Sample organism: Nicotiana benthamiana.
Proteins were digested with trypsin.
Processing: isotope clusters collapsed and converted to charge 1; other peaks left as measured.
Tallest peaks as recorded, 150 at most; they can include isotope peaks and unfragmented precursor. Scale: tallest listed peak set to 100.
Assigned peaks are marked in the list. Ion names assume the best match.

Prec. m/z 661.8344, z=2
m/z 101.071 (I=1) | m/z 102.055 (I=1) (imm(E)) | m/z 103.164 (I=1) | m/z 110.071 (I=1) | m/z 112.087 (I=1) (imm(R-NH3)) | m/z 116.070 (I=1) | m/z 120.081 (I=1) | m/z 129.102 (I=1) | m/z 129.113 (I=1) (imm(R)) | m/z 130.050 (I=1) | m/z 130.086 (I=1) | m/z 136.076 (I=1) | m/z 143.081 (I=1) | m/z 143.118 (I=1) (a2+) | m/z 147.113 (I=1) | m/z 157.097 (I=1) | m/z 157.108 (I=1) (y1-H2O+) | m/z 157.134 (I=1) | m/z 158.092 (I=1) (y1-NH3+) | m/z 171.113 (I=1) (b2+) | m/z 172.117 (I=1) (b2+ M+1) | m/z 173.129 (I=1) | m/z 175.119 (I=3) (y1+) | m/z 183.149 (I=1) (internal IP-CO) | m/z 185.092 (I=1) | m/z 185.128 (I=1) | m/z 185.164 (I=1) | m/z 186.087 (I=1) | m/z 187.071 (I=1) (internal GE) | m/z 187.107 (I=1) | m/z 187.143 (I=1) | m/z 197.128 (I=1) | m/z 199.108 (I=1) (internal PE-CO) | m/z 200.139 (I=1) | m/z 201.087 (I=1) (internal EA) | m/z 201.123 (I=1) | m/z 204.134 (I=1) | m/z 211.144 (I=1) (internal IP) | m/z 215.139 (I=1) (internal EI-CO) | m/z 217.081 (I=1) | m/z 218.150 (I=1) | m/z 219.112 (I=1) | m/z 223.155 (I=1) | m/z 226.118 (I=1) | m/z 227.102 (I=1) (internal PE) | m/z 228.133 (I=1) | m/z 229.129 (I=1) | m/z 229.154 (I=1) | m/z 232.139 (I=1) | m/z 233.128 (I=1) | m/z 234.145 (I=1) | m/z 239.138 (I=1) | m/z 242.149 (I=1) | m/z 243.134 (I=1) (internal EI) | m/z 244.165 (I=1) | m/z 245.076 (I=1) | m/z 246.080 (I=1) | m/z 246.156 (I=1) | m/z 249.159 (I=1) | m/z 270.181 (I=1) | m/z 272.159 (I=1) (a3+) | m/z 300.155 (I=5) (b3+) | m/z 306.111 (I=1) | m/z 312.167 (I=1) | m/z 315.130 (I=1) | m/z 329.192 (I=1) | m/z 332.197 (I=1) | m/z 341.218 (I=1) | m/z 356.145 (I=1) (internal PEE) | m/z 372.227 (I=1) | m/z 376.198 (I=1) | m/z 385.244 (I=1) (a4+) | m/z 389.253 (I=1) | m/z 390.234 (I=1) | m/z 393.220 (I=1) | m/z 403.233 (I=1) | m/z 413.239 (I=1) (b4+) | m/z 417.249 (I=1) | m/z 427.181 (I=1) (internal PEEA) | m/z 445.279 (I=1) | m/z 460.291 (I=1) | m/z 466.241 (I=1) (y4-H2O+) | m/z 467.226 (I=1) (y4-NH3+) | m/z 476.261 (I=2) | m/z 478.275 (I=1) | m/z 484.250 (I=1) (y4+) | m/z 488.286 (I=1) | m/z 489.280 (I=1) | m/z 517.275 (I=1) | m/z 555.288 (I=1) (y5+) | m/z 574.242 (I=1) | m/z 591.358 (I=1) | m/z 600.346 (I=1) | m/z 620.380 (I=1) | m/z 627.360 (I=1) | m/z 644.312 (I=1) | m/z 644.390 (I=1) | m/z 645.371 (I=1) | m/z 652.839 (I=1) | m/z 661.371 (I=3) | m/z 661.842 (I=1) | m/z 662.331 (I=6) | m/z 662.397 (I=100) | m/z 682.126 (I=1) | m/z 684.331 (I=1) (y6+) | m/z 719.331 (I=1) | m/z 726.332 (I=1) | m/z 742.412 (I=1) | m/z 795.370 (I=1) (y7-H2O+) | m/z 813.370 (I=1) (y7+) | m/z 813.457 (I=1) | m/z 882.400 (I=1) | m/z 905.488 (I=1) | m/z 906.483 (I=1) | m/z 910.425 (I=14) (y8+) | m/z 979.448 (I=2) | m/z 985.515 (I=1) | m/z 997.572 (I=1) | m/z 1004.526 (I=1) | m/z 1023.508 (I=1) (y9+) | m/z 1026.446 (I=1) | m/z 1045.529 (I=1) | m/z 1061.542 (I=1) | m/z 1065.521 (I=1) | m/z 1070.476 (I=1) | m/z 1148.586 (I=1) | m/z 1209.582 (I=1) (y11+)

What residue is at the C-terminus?
Arginine [R].

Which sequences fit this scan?
IGEIPEEAPPDR
Estimated confidence: near certain, 99%

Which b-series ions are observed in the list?
b2, b3 and b4.

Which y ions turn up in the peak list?
y1, y4, y5, y6, y7, y8, y9 and y11.